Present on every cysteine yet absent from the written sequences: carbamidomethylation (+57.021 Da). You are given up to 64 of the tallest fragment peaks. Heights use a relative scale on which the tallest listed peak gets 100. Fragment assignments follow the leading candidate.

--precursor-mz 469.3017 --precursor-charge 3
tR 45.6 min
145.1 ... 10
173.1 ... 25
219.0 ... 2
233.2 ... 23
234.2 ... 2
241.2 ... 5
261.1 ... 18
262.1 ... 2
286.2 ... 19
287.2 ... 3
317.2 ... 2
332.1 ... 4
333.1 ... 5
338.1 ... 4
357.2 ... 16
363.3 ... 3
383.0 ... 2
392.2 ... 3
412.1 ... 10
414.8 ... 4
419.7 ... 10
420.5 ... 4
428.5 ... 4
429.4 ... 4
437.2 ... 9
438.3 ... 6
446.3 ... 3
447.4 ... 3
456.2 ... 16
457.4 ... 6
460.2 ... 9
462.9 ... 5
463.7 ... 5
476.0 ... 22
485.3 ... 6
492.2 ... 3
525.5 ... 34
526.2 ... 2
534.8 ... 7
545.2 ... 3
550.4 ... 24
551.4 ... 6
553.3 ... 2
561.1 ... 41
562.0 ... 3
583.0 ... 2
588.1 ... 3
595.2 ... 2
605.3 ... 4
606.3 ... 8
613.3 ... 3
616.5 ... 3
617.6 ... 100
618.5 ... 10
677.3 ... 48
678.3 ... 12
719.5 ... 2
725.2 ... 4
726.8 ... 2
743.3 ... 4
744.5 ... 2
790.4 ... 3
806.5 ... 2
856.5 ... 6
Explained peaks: y9(2+) = 476.0 | y11(2+) = 561.1 | y12(2+) = 617.6 | y12(3+) = 412.1 | b2 = 173.1 | b3 = 286.2 | b5 = 456.2 | a2 = 145.1 | y3 or b4 = 357.2 | y10(2+) or b11(2+) = 525.5 | b5+i = 457.4
Peptide candidates:
- TALAVGPVALRPLK (prob. 90%)
PTMs: none | Error: +1.1 ppm | Backbone bonds with an ion: 3 of 13 | Organism: Cutibacterium granulosum | Order taken from the database: T1-A2, A4-V5, G6-K14

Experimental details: The sample was taken from Cutibacterium granulosum DSM 20700. The protease used was trypsin. Mass spectrometer Orbitrap Fusion Lumos, fragmentation CID. Fragment masses are of low resolution, good to about 0.5 m/z.